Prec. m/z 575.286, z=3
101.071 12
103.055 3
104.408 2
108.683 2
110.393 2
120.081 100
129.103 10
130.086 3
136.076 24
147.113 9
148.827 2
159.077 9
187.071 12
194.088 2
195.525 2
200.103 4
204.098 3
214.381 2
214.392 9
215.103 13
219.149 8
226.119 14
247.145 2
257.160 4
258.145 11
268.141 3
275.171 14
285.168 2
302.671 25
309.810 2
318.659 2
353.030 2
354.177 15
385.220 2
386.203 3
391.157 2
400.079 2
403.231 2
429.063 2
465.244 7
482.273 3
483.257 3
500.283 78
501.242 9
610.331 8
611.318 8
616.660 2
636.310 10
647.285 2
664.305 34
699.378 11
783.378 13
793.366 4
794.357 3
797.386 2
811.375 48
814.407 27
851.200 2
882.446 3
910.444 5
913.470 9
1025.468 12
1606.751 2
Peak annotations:
* 101.071 = a1
* 120.081 = imm(F)
* 129.103 = y1-H2O
* 130.086 = y1-NH3
* 136.076 = imm(Y)
* 147.113 = y1
* 159.077 = int(DA-CO)
* 187.071 = int(DA)
* 200.103 = int(AQ)
* 215.103 = int(VD)
* 219.149 = int(FV-CO)
* 226.119 = int(QP)
* 247.145 = int(FV)
* 257.160 = y2-H2O
* 258.145 = y2-NH3
* 268.141 = b2-NH3
* 275.171 = y2
* 285.168 = b2
* 354.177 = int(QPQ)
* 385.220 = y3-H2O
* 386.203 = y3-NH3
* 403.231 = y3
* 482.273 = y4-H2O
* 483.257 = y4-NH3
* 500.283 = y4
* 501.242 = b4
* 611.318 = y5-NH3
* 636.310 = a5
* 647.285 = b5-NH3
* 664.305 = b5
* 699.378 = y6
* 783.378 = a6
* 793.366 = b6-H2O
* 797.386 = y7-NH3
* 811.375 = b6
* 814.407 = y7
* 882.446 = a7
* 910.444 = b7
* 913.470 = y8
* 1025.468 = b8
Best candidate: QRESYFVDAQPQQK - 99%
PTMs: none | Chemical formula: C75H114N22O25 | Cleavages seen: 10 of 13 | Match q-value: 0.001 | Precursor neutral mass: 1722.836 Da

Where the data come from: Recorded for this sample: organism: mouse gut metagenome; material: faeces. The enzyme used for digestion was trypsin. The instrument was Q Exactive HF, and the fragmentation method was HCD.